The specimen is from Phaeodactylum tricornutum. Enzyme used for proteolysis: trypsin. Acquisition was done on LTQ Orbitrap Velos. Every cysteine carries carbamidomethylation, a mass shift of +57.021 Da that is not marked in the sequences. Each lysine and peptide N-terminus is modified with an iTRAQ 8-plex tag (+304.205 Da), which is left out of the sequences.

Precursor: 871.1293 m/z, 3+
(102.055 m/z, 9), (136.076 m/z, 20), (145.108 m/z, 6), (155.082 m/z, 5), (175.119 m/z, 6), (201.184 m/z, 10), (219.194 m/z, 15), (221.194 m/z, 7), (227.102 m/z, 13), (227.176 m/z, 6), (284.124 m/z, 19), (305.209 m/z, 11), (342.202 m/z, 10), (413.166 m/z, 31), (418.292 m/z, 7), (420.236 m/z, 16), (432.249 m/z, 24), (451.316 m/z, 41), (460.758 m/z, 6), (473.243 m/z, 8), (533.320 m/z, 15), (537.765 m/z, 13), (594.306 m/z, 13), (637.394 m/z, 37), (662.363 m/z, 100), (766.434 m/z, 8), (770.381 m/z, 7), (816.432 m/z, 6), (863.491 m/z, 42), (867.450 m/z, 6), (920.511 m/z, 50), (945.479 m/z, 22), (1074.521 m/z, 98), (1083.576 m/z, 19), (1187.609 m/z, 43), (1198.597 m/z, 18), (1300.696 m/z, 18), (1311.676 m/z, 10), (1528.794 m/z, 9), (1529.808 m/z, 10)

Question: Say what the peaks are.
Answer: 102.055 imm E; 136.076 imm Y; 155.082 internal PG; 227.102 internal EP; 227.176 internal IL; 284.124 internal EPG; 305.209 tag ion; 342.202 internal LLD; 413.166 internal EPGE; 420.236 b1; 432.249 y4 2+; 451.316 y1; 460.758 y5 2+; 533.320 b2; 637.394 y2; 662.363 b3; 766.434 y3; 816.432 b5; 863.491 y4; 920.511 y5; 945.479 b6; 1074.521 b7; 1083.576 y6; 1187.609 b8; 1198.597 y7; 1300.696 b9; 1311.676 y8; 1528.794 b11; 1529.808 b11 iso1

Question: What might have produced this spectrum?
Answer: DIEPGEEILLDYGPEWK
Match confidence: 0.99

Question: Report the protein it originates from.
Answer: SET domain-containing protein (PHATRDRAFT_42590, B7FNU8), residues 449 to 465.

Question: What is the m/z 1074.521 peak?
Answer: It is b7 at m/z 1074.521: the first 7 residues (DIEPGEE), charge 1+.

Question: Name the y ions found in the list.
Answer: y1, y2, y3, y4, y5, y6, y7 and y8.

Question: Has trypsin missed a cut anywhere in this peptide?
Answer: Missed cleavages: none.